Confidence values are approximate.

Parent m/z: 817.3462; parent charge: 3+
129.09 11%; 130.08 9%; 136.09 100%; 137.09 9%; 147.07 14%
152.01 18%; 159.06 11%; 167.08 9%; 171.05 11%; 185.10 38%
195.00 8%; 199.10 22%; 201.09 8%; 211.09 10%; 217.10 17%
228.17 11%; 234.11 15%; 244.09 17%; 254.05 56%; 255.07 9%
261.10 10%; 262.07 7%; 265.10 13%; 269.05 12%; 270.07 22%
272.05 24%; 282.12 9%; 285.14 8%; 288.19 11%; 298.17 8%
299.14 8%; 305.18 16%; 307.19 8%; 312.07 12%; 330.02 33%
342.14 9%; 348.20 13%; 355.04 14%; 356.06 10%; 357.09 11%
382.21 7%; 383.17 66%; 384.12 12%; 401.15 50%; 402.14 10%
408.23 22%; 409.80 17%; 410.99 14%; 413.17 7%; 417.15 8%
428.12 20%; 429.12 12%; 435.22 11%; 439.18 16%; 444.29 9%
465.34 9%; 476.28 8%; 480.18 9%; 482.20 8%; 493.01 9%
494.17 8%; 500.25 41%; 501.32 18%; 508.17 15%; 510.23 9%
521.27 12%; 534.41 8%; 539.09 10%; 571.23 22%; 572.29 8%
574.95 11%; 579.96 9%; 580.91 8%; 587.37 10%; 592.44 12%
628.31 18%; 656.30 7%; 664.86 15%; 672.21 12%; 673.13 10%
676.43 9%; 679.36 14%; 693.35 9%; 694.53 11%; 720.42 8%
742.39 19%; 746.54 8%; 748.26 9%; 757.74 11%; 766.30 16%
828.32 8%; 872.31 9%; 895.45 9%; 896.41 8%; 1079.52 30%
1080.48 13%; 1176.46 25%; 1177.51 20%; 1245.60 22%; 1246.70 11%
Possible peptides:
  [+42.0106]-AASEVAGLGAGT[+79.9663]PS[+79.9663]PSESSALCASK (very likely)
Modified residues: acetylation on the N-terminus, phosphorylation on T12 and phosphorylation on S14
Chemical formula: C94H158N26O44P2S
Monoisotopic mass: 2449.0121 Da
Precursor mass error: +1.9 ppm
Bond coverage: 17 of 24
Taxon: Mus musculus
Precursor neutral mass: 2449.017 Da
Residues the ladder does not order: A1-A2, L8-T12, P13-S14, P15-S16
Fragment ions: 383.17 = b4-H2O; 254.05 = b3-H2O; 401.15 = b4; 500.25 = b5; 185.10 = b2; 1079.52 = y11; 272.05 = b3; 1245.60 = y13-H3PO4; 571.23 = b6; 408.23 = y4; 628.31 = b7; 501.32 = b5 isotope; 217.10 = y2-NH3; 244.09 = a3; 766.30 = y8; 305.18 = y3; 234.11 = y2; 147.07 = y1; 679.36 = y7; 1080.48 = y11 isotope; 592.44 = y6; 672.21 = y13^2; 521.27 = y5; 384.12 = b4-H2O isotope; 288.19 = y3-NH3; 1246.70 = y13-H3PO4 isotope; 574.95 = y12-H3PO4^2; 129.09 = y1-H2O; 402.14 = b4 isotope; 167.08 = b2-H2O; 895.45 = y9; 572.29 = b6 isotope; 201.09 = b4^2; 482.20 = b5-H2O

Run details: Sample origin: Mus musculus. Analysis was carried out on Orbitrap Fusion Lumos. The fragment scans are low resolution (about ±0.5 m/z).